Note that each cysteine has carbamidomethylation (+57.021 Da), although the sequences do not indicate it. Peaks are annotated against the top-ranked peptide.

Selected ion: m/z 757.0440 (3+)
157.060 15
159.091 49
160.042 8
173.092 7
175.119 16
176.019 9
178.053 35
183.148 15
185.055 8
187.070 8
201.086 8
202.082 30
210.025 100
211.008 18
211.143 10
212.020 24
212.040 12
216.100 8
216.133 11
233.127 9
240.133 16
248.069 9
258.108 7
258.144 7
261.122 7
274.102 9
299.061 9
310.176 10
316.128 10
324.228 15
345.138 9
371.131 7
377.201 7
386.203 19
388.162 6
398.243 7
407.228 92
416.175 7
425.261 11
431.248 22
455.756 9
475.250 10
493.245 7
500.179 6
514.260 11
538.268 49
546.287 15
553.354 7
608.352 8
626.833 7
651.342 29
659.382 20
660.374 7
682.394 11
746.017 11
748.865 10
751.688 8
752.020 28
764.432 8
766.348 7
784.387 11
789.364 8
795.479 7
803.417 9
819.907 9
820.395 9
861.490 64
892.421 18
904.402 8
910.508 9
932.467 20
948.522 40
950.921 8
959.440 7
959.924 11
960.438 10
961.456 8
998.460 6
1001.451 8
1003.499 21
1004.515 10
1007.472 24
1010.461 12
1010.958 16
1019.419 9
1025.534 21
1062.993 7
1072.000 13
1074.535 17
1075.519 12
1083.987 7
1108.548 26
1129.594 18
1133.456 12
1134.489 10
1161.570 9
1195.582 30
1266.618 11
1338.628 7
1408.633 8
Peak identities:
mz,ion
310.176,y(2)
407.228,y(3)
538.268,y(4)
764.432,y(6)
861.490,y(7)
431.248,y(7)(2+)
948.522,y(8)
1108.548,y(9)
1195.582,y(10)
1266.618,y(11)
216.133,b(2)
475.250,b(5)
546.287,b(6)
803.417,b(9)
932.467,b(10)
1003.499,b(11)
1074.535,b(12)
1161.570,b(13)
1408.633,b(15)
261.122,y(4)-NH3(2+)
386.203,b(4)-H2O
493.245,b(11)-H2O(2+)
240.133,internal LSG-H2O
258.108,internal GEA
258.144,internal LSG
274.102,internal SGE
324.228,internal PII
345.138,internal SGEA
First choice: SKSTAALSGEAASCSPIIMPYK
ID confidence: near certain
Modifications: only the fixed ones
Calculated mass: 2268.1130 Da
Precursor error: -1.2 ppm
Share of listed intensity explained: 37%
Cleavages seen: 14 of 21
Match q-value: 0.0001
Source protein: Ensconsin (MAP7, Q14244)
Protein positions: 240-261
Protein's organism: Homo sapiens
Measured neutral mass: 2268.110 Da
Residues whose order the peaks leave open: S1-K2, S3-A5, L7-G9, Y21-K22

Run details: Species listed for the study: Homo sapiens and Mus musculus. Digestion of the proteins employed trypsin. Acquired on Q Exactive.